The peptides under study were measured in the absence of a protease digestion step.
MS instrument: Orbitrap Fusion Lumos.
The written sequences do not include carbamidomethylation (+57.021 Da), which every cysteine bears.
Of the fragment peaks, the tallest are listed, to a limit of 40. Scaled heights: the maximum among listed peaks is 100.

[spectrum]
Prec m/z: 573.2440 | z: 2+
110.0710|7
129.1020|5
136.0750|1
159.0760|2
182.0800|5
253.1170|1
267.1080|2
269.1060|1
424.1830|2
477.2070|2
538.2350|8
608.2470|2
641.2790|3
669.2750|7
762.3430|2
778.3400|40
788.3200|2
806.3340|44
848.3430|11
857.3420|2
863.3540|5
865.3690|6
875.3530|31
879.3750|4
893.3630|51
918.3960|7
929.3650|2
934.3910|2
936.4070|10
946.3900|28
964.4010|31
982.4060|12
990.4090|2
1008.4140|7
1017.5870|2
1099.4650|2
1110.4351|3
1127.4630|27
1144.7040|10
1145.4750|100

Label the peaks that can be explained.
precursor	1145.4750
b7	893.3630
b6	806.3340
a6	778.3400
b7-H2O	875.3530
b8	964.4010
b8-H2O	946.3900
a8	936.4070
b4	538.2350
immonium H	110.0710
b5	669.2750
y8	1008.4140
a7	865.3690
y1	182.0800
y7	879.3750
a5	641.2790
b6-H2O	788.3200
int(SA)	159.0760
b2	267.1080
y5	608.2470
y8-H2O	990.4090
y4	477.2070
int(MH)	269.1060
immonium Y	136.0750
y2	253.1170

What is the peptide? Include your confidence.
HERDMHSAY
Conf.: 99%
Also possible: none

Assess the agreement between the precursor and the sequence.
We calculate m/z 573.2433, so the error is +1.3 ppm.

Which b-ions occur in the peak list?
b2, b4, b5, b6, b7 and b8.

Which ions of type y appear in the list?
y1, y2, y4, y5, y7 and y8.

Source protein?
U1 small nuclear ribonucleoprotein 70 kDa (SNRNP70, P08621, Homo sapiens), residues 153 to 161.